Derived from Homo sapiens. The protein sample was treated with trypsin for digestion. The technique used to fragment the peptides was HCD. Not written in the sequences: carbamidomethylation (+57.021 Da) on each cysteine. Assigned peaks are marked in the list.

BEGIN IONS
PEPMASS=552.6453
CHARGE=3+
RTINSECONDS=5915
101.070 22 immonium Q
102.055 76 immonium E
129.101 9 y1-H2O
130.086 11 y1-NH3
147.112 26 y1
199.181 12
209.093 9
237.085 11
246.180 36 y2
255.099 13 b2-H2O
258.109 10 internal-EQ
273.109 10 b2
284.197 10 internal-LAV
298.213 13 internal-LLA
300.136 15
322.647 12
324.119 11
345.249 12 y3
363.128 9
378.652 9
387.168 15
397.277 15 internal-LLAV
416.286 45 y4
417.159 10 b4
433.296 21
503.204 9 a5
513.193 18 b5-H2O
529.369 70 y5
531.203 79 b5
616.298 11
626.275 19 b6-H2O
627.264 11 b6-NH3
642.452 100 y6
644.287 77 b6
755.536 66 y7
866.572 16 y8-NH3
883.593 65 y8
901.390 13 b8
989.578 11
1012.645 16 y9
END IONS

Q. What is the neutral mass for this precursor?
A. It is 1654.914 Da, since (m/z − 1.00728) × 3 gives that value.

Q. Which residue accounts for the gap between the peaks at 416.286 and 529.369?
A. Gap: 113.083 | Match: leucine or isoleucine (L/I) | Residue mass: 113.084

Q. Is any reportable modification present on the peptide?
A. Yes, the following: acetylation on the N-terminus.

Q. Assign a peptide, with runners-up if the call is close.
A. [Acetyl]-ETSGNLEQLLLAVVK
Probability correct: 0.99

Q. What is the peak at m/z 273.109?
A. Assignment for m/z 273.109: b2, i.e. the first 2 residues (ET), charge 1+.

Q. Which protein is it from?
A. Annexin A5 (ANXA5, P08758), residues 228 to 242.

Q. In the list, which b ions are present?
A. b2, b4, b5, b6 and b8.